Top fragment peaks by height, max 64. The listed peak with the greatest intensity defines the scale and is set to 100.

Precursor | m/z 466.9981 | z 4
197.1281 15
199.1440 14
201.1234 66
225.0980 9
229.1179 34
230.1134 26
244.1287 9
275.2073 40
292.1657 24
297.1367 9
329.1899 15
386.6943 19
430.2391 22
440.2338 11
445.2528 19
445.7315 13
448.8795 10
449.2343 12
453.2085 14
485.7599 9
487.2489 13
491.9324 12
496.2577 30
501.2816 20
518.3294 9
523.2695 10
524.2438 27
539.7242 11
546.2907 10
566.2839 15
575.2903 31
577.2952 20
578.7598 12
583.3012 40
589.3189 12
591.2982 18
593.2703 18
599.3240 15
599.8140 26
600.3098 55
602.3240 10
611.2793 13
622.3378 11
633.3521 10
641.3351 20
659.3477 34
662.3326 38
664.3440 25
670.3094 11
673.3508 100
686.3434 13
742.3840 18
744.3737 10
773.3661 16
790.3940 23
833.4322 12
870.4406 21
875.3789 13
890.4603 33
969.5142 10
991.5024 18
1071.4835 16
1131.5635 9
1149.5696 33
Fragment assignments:
197.1281: internal-PV
201.1234: a2
229.1179: b2
230.1134: internal-ATG
244.1287: internal-DK
275.2073: y2
292.1657: internal-YK
445.7315: y8(2+)
449.2343: y13(3+)
487.2489: y9-18(2+)
491.9324: y14(3+)
496.2577: y9(2+)
518.3294: y4
523.2695: y10-17(2+)
546.2907: y15(3+)
566.2839: y11-18(2+)
575.2903: y11(2+)
599.3240: b5-18
600.3098: b5-17
633.3521: y5
664.3440: y13-18(2+)
673.3508: y13(2+)
833.4322: y7
890.4603: y8
991.5024: y9
1131.5635: y11-18
1149.5696: y11
Hits:
1. VEYKPVSATGAEDKDKK (confidence 99%)
Elemental formula: C81H133N21O29
Monoisotopic mass: 1863.9578 Da
Protein match: Bifunctional glutamate/proline--tRNA ligase (EPRS1, P07814)
Location: 948-964
Taxon: Homo sapiens
Neutral mass: 1863.963 Da
Order not shown by the fragments: V1-E2, P5-V6, S7-A8, A11-E12, K14-D15

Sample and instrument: Sample organism: Homo sapiens. Experimental condition: material: exosomes (extracellular vesicles) from AML blasts; clinical group: acute myeloid leukemia; method: LC-MS/MS, Q Exactive. The spectra were recorded with HCD fragmentation.